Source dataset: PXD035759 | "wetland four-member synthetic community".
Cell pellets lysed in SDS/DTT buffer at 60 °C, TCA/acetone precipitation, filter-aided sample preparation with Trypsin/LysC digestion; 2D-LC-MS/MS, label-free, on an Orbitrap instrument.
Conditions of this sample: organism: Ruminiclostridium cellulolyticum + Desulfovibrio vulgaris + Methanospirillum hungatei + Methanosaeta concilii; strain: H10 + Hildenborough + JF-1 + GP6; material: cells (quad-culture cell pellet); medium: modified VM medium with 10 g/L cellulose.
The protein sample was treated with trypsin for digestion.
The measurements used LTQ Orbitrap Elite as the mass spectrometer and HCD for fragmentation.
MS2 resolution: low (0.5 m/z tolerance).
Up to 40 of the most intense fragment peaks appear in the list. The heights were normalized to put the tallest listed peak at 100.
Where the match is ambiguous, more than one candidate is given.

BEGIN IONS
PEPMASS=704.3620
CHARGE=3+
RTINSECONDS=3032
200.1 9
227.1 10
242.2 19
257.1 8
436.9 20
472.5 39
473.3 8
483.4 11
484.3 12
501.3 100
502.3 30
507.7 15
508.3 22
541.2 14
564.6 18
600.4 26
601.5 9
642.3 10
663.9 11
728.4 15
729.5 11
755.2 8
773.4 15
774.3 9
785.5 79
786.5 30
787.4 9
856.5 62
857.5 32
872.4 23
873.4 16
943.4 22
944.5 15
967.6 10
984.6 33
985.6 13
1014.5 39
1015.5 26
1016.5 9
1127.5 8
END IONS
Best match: PEWQTMVAALQAGQVPTQR - 0.99
Modified residues: none; Elemental formula: C92H147N27O28S; Share of listed intensity explained: 84%; Backbone bonds with an ion: 13 of 18; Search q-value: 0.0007; From protein: Endoglucanase F (celCCF, P37698); Position in protein: 617-635; Cleavage: one end was not made by the enzyme; Order not fixed by the main ion series: P1-E2, W3-Q4, P16-R19
Ion assignments:
ion	m/z
b2	227.1
b7^2	436.9
b8^2	472.5
y4	501.3
y4 M+1	502.3
b9^2	507.7
b4	541.2
b10^2	564.6
y5	600.4
y5 M+1	601.5
b5	642.3
b12^2	663.9
y6	728.4
b6	773.4
b6 M+1	774.3
y7	785.5
y7 M+1	786.5
y8	856.5
y8 M+1	857.5
b7	872.4
b7 M+1	873.4
b8 or y17^2	943.4
y9-17	967.6
y9	984.6
y9 M+1	985.6
b9	1014.5
b9 M+1	1015.5
b10	1127.5